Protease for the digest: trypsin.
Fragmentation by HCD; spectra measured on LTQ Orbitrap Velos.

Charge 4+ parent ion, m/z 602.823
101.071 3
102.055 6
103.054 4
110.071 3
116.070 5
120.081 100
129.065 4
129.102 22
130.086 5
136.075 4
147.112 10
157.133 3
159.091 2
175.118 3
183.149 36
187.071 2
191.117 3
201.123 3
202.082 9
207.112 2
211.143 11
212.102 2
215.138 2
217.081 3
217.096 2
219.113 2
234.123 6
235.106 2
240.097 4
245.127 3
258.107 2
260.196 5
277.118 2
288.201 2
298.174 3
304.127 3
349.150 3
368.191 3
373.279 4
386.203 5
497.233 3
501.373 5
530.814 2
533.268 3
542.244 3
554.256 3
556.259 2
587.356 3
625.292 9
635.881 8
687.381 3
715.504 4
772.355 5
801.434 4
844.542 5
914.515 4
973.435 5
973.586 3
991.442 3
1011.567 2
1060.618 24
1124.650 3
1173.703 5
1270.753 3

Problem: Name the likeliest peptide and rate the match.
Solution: EQKEGAFSNFPISEETIKLLK (99%)

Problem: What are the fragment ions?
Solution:
y1	147.112
y2	260.196
y3	373.279
y4	501.373
y6	715.504
y7	844.542
y8	973.586
y9	1060.618
y9^2	530.814
y10	1173.703
y10^2	587.356
y11	1270.753
y11^2	635.881
b2	258.107
b3	386.203
b9	991.442
y1-H2O	129.102
y1-NH3	130.086
y14-NH3^2	801.434
b2-H2O	240.097
b3-H2O	368.191
b4-H2O	497.233
b5-H2O	554.256
b6-H2O	625.292
b7-H2O	772.355
b9-H2O	973.435
a1	102.055
internal GA	129.065
internal PI-CO	183.149
internal EG	187.071
internal AF-CO	191.117
internal IS	201.123
internal SN	202.082
internal FS-CO	207.112
internal PI	211.143
internal TI	215.138
internal SE	217.081
internal FS-H2O	217.096
internal AF	219.113
internal FS	235.106
internal FP	245.127
internal PIS	298.174
internal FSN	349.150
internal PISEE	556.259
Imm-Q	101.071
Imm-F	120.081

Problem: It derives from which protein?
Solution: ATP-dependent RNA helicase DDX50 (DDX50, Q9BQ39), residues 133 to 153 (shared; other genes: 1).

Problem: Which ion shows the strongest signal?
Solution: For m/z 120.081, the assignment is Imm-F: the immonium ion of phenylalanine.

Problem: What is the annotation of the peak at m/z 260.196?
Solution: The m/z 260.196 peak is y2, meaning the last 2 residues (LK), charge 1+.

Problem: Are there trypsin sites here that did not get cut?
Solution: Missed after K3 and K18; count 2.